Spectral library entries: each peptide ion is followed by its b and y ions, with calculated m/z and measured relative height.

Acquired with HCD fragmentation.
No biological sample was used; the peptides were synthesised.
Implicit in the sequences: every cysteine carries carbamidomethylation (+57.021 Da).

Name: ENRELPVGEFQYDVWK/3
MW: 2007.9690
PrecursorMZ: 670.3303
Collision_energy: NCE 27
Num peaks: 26
147.1128 35 y1
244.0928 3 b2
321.6639 7 b5²⁺
333.1921 32 y2
370.1903 71 b6²⁺
400.1939 6 b3
419.7245 9 b7²⁺
432.2605 15 y3
448.2352 13 b8²⁺
493.2425 24 y7²⁺
512.7565 19 b9²⁺
529.2365 9 b4
547.2875 25 y4
586.2908 8 b10²⁺
642.3206 100 b5
684.3351 24 y11²⁺
710.3508 75 y5
739.3734 4 b6
838.4094 61 y6
895.4632 24 b8
985.4778 46 y7
1024.5059 54 b9
1114.5204 7 y8
1171.5419 67 y9
1270.6102 9 y10
1299.6328 5 b11

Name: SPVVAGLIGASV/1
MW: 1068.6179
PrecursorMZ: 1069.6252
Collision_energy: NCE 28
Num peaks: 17
185.0921 1 b2
205.1183 1 y2
284.1605 14 b3
333.1768 2 y4
383.2289 19 b4
446.2609 7 y5
454.2660 20 b5
511.2875 35 b6
559.3450 3 y6
616.3665 5 y7
624.3715 100 b7
687.4036 7 y8
737.4556 50 b8
786.4720 3 y9
794.4771 18 b9
865.5142 23 b10
952.5462 8 b11

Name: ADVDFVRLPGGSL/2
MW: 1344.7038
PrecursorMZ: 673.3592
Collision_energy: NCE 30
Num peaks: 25
132.1019 18 y1
187.0713 37 b2
219.1339 23 y2
276.1554 4 y3
286.1397 18 b3
333.1768 2 y4
401.1667 27 b4
430.2296 100 y5
473.2794 2 y9²⁺
543.3137 20 y6
548.2351 18 b5
607.8118 3 b12²⁺
647.3035 4 b6
699.4148 74 y7
798.4832 72 y8
803.4046 38 b7
916.4887 51 b8
945.5516 64 y9
1013.5414 2 b9
1060.5786 92 y10
1070.5629 7 b10
1127.5844 15 b11
1159.6470 13 y11
1214.6165 10 b12
1274.6740 1 y12

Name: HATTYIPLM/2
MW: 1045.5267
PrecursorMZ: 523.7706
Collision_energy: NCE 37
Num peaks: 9
150.0583 33 y1
209.1033 61 b2
263.1424 31 y2
310.1510 13 b3
360.1952 47 y3
411.1987 17 b4
574.2620 100 b5
687.3461 94 b6
784.3988 2 b7